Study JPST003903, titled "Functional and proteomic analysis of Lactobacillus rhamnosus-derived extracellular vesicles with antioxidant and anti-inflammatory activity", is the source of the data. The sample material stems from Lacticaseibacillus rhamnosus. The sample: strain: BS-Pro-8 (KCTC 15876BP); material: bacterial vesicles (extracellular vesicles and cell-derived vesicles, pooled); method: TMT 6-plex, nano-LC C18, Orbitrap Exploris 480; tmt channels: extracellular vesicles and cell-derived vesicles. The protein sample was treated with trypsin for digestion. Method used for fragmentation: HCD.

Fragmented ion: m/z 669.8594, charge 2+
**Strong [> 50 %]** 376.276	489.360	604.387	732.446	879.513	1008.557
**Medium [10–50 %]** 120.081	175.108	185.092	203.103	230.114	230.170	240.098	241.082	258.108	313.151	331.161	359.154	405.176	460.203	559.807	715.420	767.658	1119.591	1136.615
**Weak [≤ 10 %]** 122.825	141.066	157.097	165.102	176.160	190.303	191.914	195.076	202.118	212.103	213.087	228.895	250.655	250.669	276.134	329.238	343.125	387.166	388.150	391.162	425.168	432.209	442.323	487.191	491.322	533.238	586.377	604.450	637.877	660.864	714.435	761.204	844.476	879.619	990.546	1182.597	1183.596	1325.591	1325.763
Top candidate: TTQEFQDLK[TMT6plex] (firm)
Modifications: a TMT 6/10/11-plex tag on K9 | Formula: C56[13C]4H96N13[15N]O20 | Calculated mass: 1337.7030 Da | Intensity explained: 82% | Measured neutral mass: 1337.704 Da | Residues whose order the peaks leave open: none
Fragment annotation: 376.28 is y1, 489.36 is y2, 604.39 is y3, 732.45 is y4, 879.51 is y5, 1008.56 is y6, 1136.62 is y7, 203.10 is b2, 331.16 is b3, 460.20 is b4, 586.38 is y3-H2O, 714.44 is y4-H2O, 715.42 is y4-NH3, 990.55 is y6-H2O, 1119.59 is y7-NH3, 559.81 is y7-H2O++, 185.09 is b2-H2O, 313.15 is b3-H2O, 175.11 is a2, 432.21 is a4, 202.12 is int(TQ-CO), 212.10 is int(TQ-H2O), 230.11 is int(TQ), 240.10 is int(QE-H2O), 258.11 is int(QE), 276.13 is int(FQ), 359.15 is int(TQE), 387.17 is int(QEF-H2O), 391.16 is int(FQD), 405.18 is int(QEF), 533.24 is int(QEFQ), 120.08 is immonium F, 230.17 is whole tag